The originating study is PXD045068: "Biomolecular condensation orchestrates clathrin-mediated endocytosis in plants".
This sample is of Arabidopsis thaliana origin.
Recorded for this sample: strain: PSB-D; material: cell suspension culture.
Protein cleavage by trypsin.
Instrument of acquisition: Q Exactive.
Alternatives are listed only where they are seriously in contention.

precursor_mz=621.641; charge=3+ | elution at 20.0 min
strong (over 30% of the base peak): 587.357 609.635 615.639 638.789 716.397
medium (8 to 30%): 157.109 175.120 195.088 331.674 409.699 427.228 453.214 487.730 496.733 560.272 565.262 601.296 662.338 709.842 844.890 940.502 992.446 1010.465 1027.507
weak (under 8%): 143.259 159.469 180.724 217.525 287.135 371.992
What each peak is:
157.11,y1-H2O
175.12,y1
287.14,y2-NH3
331.67,b6 2+
409.70,b8-H2O 2+
427.23,y7 2+
453.21,b9-H2O 2+
496.73,b10-H2O 2+
565.26,b11-H2O 2+
587.36,y5
601.30,y11 2+
615.64,prec-H2O 3+
638.79,b12 2+
662.34,b6
716.40,y6
844.89,b16 2+
940.50,y8
992.45,b10-H2O
1010.47,b10
1027.51,y9
Interpretation: RPPSSHSSSSHEGLIER, probability 45% or RPPSSHSSSSHEGLLER, probability 45%
These differ only by I and L, which have the same mass.